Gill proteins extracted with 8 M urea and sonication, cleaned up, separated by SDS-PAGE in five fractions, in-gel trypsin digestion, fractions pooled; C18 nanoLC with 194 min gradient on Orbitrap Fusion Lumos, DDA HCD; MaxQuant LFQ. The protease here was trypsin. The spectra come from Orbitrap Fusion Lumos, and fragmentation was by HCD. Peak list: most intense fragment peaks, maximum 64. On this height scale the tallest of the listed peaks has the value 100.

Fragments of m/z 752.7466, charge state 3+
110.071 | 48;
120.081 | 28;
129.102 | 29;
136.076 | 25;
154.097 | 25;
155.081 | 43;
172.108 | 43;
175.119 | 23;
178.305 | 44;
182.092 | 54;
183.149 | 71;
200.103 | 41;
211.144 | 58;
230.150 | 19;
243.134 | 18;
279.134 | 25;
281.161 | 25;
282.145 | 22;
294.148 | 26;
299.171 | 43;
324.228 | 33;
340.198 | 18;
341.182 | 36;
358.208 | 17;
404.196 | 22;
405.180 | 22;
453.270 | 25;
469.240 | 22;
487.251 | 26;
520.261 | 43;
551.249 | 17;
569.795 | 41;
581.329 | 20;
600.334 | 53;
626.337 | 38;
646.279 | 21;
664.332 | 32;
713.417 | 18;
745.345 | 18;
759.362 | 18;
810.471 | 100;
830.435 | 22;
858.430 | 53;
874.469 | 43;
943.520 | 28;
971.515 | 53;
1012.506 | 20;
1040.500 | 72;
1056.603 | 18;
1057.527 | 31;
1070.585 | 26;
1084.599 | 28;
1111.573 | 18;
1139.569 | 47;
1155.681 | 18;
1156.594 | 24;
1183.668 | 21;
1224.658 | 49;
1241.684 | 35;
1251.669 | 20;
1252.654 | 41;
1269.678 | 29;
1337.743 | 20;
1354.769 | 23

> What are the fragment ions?
294.148 [y(2)]; 551.249 [y(4)]; 664.332 [y(5)]; 874.469 [y(7)]; 200.103 [b(2)]; 299.171 [b(3)]; 600.334 [b(6)]; 1057.527 [b(10)]; 1156.594 [b(11)]; 1269.678 [b(12)]; 129.102 [y(1)-H2O]; 230.150 [y(2)-CH4SO]; 358.208 [y(3)-CH4SO]; 404.196 [y(3)-H2O]; 405.180 [y(3)-NH3]; 487.251 [y(4)-CH4SO]; 713.417 [y(6)-CH4SO]; 810.471 [y(7)-CH4SO]; 182.092 [b(2)-H2O]; 281.161 [b(3)-H2O]; 282.145 [b(3)-NH3]; 1040.500 [b(10)-NH3]; 520.261 [b(10)-H2O++]; 1139.569 [b(11)-NH3]; 569.795 [b(11)-H2O++]; 1251.669 [b(12)-H2O]; 1252.654 [b(12)-NH3]; 626.337 [b(12)-H2O++]; 172.108 [a(2)]; 1241.684 [a(12)]; 324.228 [internal LIP]; 453.270 [internal PILE]; 581.329 [internal PILEQ]

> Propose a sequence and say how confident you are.
- QAVITSGRDEVLIPILEQM[+15.9949]K (99%)

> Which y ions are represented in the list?
y2, y4, y5 and y7.

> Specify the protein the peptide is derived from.
Clotting protein (A0A3G1VUM8), residues 430 to 449; it is shared, with other genes numbering 1.

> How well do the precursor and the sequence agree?
The theoretical m/z is 752.7471, which gives an error of -0.7 ppm.